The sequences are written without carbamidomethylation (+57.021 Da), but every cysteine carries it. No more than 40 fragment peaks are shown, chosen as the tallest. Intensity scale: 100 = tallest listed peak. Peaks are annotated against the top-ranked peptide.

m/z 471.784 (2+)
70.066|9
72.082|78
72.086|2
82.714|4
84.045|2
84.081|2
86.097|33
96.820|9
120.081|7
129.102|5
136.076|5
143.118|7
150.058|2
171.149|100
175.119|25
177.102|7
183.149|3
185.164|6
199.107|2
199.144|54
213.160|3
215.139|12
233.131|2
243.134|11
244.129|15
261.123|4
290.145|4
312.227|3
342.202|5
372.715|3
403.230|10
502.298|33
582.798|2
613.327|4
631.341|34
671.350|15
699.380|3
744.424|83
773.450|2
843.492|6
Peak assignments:
y1	175.119
y2	290.145
y3	403.230
y4	502.298
y5	631.341
y6	744.424
y6^2	372.715
y7	843.492
b2	199.144
b3	312.227
y5-H2O	613.327
a2	171.149
int VL-CO	185.164
int VL	213.160
int LE-CO	215.139
int LE	243.134
int VLE	342.202
V immonium	72.082
E-H2O immonium	84.045
L/I immonium	86.097
Ranked matches:
#1 VVLEVLDR: almost certain
Modified residues: none
Calculated mass: 941.5546 Da
Explained intensity: 83%
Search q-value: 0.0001
Precursor neutral mass: 941.553 Da
Stretches of unproven order: none

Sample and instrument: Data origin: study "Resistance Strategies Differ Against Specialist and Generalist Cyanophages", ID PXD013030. Sample conditions: organism: Synechococcus; treatment: uninfected. The peptides come from proteins digested with trypsin. Measured on Q Exactive (HCD).